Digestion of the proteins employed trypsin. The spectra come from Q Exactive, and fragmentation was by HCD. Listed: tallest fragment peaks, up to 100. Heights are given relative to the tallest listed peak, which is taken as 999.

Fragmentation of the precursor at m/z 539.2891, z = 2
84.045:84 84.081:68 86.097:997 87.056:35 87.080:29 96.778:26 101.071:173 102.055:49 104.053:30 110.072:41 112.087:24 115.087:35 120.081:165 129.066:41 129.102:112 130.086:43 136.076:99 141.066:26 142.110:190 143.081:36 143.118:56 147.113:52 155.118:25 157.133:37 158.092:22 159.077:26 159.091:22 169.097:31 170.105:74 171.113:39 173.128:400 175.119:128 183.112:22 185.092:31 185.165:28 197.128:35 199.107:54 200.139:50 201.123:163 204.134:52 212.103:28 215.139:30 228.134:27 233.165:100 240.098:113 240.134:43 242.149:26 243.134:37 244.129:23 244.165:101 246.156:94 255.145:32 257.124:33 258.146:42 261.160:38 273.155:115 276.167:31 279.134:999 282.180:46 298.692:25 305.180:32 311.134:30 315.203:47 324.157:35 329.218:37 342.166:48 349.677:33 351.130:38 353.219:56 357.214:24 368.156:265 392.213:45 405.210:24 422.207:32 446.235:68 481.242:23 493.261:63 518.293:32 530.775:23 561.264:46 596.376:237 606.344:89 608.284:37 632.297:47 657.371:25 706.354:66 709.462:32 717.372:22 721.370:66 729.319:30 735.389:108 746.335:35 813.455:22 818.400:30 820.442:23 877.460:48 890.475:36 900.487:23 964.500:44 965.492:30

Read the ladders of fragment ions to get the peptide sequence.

Neutral mass 1076.564 Da (precursor m/z 539.2891, 2+).

Starting from water plus a proton (19.018), the y series reads from the C-terminus:
y1 147.113: +128.095 = K
y2 204.134: +57.021 = G
y4 422.207: +218.073 = maybe A + M(+15.99), or M + S; order not shown
y5 608.284: +186.077 = W
y6 721.370: +113.086 = L/I
y7 820.442: +99.072 = V
y8 877.460: +57.018 = G
y9 964.500: +87.040 = S
Whole peptide (MH+) minus the last y ion: 113.07 = L/I

Start at 1.007 (a proton) and follow the b series from the N-terminus:
b2 201.123: +200.116 = maybe L/I + S, or T + V; order not shown
b3 258.146: +57.023 = G
b4 357.214: +99.068 = V

Reading, N- to C-terminus: LSGVLW[218.073 Da]GK (unresolved stretches are given as masses). Leu and Ile weigh the same, so both are written L.

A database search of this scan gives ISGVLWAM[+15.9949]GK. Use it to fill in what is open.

218.073: AM[+15.9949], 218.073 by calculation
Total: 1076.569 Da calculated, 1076.564 Da from the precursor.

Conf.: 90%
Assignments: 84.081 is K-NH3 immonium, 86.097 is L/I immonium, 104.053 is M immonium, 129.102 is y1-H2O, 130.086 is y1-NH3, 147.113 is y1, 159.091 is W immonium, 173.128 is a2, 183.112 is b2-H2O, 201.123 is b2, 204.134 is y2, 240.134 is b3-H2O, 244.129 is internal SGV, 258.146 is b3, 329.218 is a4, 357.214 is b4, 422.207 is y4, 530.775 is parent-NH3 2+, 608.284 is y5, 657.371 is y6-CH4SO, 721.370 is y6, 820.442 is y7, 877.460 is y8, 900.487 is y9-CH4SO, 964.500 is y9